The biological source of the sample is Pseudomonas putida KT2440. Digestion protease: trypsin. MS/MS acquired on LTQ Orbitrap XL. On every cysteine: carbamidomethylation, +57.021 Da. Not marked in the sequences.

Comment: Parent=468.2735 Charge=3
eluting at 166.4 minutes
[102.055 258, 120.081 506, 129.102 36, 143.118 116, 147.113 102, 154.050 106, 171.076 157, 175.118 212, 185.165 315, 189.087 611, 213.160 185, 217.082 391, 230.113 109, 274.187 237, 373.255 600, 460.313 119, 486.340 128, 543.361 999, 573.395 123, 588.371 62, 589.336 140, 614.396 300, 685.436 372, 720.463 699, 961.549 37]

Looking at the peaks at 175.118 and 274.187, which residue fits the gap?
Observed difference: 99.069. Matching residue: valine (V). Residue mass: 99.068.

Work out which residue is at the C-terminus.
Arginine, symbol R.

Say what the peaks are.
175.118 -> y1; 274.187 -> y2; 373.255 -> y3; 486.340 -> y4; 543.361 -> y5; 614.396 -> y6; 685.436 -> y7; 961.549 -> y9; 213.160 -> b2; 589.336 -> b5; 185.165 -> a2; 230.113 -> int. TQ; 102.055 -> immonium E; 120.081 -> immonium F

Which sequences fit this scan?
VLTQFEAAGLVVR
Assignment confidence: 0.99

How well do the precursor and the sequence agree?
The calculated m/z comes out at 468.2733, for an error of +0.5 ppm.

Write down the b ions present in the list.
b2 and b5.

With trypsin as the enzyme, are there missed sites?
Zero missed sites.